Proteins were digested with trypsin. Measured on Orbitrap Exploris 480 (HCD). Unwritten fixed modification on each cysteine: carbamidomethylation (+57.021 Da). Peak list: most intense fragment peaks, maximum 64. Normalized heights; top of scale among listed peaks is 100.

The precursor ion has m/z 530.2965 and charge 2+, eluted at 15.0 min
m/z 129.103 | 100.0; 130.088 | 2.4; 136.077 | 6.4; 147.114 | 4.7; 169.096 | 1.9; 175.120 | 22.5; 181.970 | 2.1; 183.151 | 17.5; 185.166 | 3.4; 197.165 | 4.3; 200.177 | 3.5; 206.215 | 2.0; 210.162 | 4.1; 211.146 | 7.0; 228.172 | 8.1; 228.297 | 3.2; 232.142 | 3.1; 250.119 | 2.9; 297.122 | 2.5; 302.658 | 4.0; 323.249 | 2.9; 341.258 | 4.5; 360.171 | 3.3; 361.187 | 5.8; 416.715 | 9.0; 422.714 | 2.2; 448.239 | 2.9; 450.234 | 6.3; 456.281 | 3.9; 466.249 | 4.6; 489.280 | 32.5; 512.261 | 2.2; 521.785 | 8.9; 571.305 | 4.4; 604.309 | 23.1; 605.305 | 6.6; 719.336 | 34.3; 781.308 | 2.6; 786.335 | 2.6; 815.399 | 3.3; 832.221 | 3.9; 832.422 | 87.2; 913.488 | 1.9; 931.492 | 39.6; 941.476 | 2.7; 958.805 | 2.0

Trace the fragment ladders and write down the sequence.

The 2+ precursor at m/z 530.2965 corresponds to a neutral mass of 1058.578 Da.

In the y series, reading runs from the C-terminus and begins at water plus a proton (19.018):
y1 175.120: +156.102 = R
y? 361.187: +186.067 = a mass that would fit W, or A + D, or E + G
y? 489.280: +128.093 = K
y? 604.309: +115.029 = D
y? 719.336: +115.027 = D
y? 832.422: +113.086 = L/I
y? 931.492: +99.070 = V
Remaining mass between the last y ion and MH+: 128.09 = K

Reading from the N-terminal end, the b series starts at a proton (1.007):
b2 228.172: +227.165 = a mass that would fit K + V
b3 341.258: +113.086 = L/I
b4 456.281: +115.023 = D

Sequence with mass gaps: KVLDDK[186.067 Da]R. L stands for leucine or isoleucine, which have the same mass.

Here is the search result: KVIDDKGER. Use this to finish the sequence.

186.067 Da is GE, whose residues add up to 186.064.
Total: 1058.572 Da calculated, 1058.578 Da from the precursor.

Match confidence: very high
What each peak is:
175.120  y1
361.187  y3
489.280  y4
604.309  y5
302.658  y5++
719.336  y6
360.171  y6++
832.422  y7
416.715  y7++
931.492  y8
466.249  y8++
228.172  b2
341.258  b3
456.281  b4
815.399  y7-NH3
913.488  y8-H2O
210.162  b2-H2O
211.146  b2-NH3
323.249  b3-H2O
200.177  a2
521.785  prec-NH3++